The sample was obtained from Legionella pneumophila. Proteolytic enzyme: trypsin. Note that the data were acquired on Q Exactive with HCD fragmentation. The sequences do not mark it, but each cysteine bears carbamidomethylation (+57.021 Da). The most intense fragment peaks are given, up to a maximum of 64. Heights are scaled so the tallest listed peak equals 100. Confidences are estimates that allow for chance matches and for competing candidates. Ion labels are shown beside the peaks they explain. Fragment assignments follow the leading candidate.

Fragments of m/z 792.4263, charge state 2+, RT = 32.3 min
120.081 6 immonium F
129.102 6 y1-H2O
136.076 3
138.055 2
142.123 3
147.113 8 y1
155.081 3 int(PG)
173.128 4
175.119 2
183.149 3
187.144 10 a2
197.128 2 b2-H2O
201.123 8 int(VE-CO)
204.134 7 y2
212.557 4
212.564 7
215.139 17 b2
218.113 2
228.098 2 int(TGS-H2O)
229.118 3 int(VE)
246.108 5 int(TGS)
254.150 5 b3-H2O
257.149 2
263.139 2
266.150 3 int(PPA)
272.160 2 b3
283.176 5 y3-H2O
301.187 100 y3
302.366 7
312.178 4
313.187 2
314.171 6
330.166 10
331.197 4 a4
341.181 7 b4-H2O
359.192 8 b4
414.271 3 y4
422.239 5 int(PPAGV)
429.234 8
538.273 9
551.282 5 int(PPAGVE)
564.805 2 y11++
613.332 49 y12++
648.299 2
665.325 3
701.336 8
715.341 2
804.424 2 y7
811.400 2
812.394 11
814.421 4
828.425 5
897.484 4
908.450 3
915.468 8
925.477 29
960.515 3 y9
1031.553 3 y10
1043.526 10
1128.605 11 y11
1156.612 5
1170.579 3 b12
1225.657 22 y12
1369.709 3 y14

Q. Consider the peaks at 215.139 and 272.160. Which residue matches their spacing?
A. The residue mass of glycine (G) is 57.021, which matches the gap of 57.021.

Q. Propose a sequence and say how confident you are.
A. ITGSPPAGVENFIPGK - secure